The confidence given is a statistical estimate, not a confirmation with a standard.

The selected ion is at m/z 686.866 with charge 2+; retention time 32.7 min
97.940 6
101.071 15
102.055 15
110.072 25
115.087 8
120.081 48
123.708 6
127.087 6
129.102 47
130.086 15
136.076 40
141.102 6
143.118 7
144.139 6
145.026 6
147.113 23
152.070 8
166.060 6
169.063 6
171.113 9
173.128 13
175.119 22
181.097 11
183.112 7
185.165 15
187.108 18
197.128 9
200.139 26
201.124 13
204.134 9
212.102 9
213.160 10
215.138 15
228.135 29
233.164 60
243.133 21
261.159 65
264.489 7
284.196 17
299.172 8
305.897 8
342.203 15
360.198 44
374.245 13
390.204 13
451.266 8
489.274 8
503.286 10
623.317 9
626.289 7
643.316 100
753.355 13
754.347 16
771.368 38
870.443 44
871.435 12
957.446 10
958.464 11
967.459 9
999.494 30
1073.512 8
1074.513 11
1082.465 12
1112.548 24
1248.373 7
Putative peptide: LFLEVQPADGQR
Confidence in the match: 0.99
Modifications: none | Elemental formula: C61H97N17O19 | Calculated mass: 1371.7147 Da | Explained intensity: 57% | Cleavages seen: 7 of 11 | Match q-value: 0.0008 | Source protein: Phenylalanine--tRNA ligase beta subunit (pheT, E6MEZ8) | Protein positions: 441-452 | Protein's organism: Pseudoramibacter alactolyticus | Observed mass: 1371.717 Da
Assigned peaks: 101.071 imm. Q | 102.055 imm. E | 120.081 imm. F | 175.119 y1 | 200.139 internal VQ-CO | 215.138 internal LE-CO | 228.135 internal VQ | 233.164 a2 | 243.133 internal LE | 261.159 b2 | 342.203 internal LEV | 360.198 y3 | 374.245 b3 | 390.204 internal FLE | 489.274 internal FLEV | 503.286 b4 | 626.289 y6-NH3 | 643.316 y6 | 753.355 y7-H2O | 754.347 y7-NH3 | 771.368 y7 | 870.443 y8 | 999.494 y9

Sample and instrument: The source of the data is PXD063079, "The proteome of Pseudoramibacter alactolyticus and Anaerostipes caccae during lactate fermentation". The study's record names Anaerostipes caccae and Pseudoramibacter alactolyticus. Sample conditions: material: cells; time: mid-exponential phase. The peptides result from digestion with trypsin. Acquisition details: instrument Q Exactive, fragmentation HCD.